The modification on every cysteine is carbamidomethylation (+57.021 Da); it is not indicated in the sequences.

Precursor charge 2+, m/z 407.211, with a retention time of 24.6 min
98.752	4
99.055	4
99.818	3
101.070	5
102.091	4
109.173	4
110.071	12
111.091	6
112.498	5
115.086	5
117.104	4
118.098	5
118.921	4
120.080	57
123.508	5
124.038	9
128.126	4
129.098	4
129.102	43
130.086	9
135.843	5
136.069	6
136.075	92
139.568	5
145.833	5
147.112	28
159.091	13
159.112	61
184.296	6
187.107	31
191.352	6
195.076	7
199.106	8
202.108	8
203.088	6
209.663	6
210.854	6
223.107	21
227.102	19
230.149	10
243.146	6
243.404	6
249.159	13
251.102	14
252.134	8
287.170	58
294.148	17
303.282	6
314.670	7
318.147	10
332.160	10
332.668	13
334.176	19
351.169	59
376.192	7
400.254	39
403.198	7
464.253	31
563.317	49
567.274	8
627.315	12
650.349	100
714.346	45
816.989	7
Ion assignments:
y1-H2O+: 129.102
y1-NH3+: 130.086
imm. Y: 136.075
y1+: 147.112
a2+: 159.112
b2+: 187.107
y2-CH4SO+: 230.149
y3-CH4SO+: 287.170
y2+: 294.148
LGM[+15.9949] internal: 318.147
b3-H2O+: 332.160
YLG internal: 334.176
y3+: 351.169
y4-CH4SO+: 400.254
y4+: 464.253
y5-CH4SO+: 563.317
y5+: 627.315
y6-CH4SO+: 650.349
y6+: 714.346
Plausible peptides: {"VSYLGM[+15.9949]K": "99%"}
Formula: C36H60N8O11S
Calculated monoisotopic mass: 812.4102 Da
Share of listed intensity explained: 66%
Species: Flavobacterium johnsoniae
Observed mass: 812.407 Da
Stretches of unproven order: none

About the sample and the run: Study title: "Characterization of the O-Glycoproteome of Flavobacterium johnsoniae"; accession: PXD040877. Sample origin: Flavobacterium johnsoniae UW101. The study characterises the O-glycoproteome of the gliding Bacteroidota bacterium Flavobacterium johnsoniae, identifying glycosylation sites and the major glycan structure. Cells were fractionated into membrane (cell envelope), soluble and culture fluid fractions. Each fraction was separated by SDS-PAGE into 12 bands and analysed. Sample details: strain: UW101; extract: SDS-PAGE gel bands, trypsin digest. Peptides were generated by digestion with trypsin. The mass spectrometer was Orbitrap Fusion Lumos.